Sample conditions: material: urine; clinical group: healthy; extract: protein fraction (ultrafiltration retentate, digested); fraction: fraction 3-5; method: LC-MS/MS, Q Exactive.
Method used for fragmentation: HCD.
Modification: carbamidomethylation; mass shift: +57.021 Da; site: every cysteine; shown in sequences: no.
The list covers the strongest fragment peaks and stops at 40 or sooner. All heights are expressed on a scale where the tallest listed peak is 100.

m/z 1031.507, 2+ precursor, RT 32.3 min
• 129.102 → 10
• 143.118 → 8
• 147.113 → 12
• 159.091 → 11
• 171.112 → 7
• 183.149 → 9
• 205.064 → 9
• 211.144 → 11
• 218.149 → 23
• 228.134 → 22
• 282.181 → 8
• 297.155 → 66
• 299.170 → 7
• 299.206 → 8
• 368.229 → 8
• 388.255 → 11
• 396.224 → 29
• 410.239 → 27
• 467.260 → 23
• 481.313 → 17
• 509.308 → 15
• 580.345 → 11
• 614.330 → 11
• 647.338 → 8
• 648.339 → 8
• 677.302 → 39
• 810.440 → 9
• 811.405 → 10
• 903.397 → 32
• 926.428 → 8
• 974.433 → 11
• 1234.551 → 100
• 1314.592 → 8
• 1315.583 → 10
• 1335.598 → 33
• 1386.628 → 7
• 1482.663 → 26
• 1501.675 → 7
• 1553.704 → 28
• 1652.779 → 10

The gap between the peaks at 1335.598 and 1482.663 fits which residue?
The residue matching the gap of 147.065 is phenylalanine (F), residue mass 147.068.

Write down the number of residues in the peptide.
It has 19 residues.

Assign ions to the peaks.
677.302 is y6; 903.397 is y8; 974.433 is y9; 1234.551 is y11; 1335.598 is y12; 1482.663 is y13; 1553.704 is y14; 1652.779 is y15; 211.144 is b2; 282.181 is b3; 410.239 is b4; 509.308 is b5; 580.345 is b6; 183.149 is a2; 481.313 is a5; 143.118 is internal VA-CO; 171.112 is internal VA; 228.134 is internal QV; 297.155 is internal PAQ; 299.170 is internal AQV; 396.224 is internal PAQV; 467.260 is internal PAQVA; 614.330 is internal PAQVAF

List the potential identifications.
LPAQVAFTPYAPEPGSTCR
How sure: near certain, 99%

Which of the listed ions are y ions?
y6, y8, y9, y11, y12, y13, y14 and y15.